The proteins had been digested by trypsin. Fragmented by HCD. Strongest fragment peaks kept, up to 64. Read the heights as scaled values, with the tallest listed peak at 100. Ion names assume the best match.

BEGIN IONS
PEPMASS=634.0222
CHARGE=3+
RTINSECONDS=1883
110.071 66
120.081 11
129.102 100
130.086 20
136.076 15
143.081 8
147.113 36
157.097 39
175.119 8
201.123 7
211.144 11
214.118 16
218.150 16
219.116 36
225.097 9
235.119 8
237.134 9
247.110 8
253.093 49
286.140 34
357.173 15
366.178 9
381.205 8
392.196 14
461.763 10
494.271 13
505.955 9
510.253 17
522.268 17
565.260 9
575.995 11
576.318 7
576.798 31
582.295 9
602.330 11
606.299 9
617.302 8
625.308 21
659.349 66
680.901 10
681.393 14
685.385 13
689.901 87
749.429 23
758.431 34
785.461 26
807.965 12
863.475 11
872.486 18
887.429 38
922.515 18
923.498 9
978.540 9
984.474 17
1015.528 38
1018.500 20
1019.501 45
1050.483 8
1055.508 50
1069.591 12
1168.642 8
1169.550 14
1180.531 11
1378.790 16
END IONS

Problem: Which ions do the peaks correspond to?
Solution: 147.113 y1 +K; 785.461 y7; 922.515 y8 +H; 461.763 y8++; 1069.591 y9 +F; 1378.790 y12 +PLV; 689.901 y12++; 758.431 y13++ +H; 807.965 y14++ +V; 872.486 y15++ +E; 157.097 b2 +GV; 286.140 b3 +E; 522.268 b5 +VH; 978.540 b9; 130.086 y1-NH3; 576.318 y10-NH3++; 680.901 y12-H2O++; 681.393 y12-NH3++; 749.429 y13-H2O++; 863.475 y15-H2O++; 129.102 a2; 494.271 a5; 211.144 PL internal; 235.119 HP internal; 237.134 VH internal; 366.178 EVH internal; 110.071 imm. H; 120.081 imm. F

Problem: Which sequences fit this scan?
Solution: GVEVHPLVFHTNRGPIK (confidence 99%)

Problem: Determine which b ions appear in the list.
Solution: b2, b3, b5 and b9.

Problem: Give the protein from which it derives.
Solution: GTP-binding nuclear protein Ran (RAN, P62826, Homo sapiens), residues 44 to 60.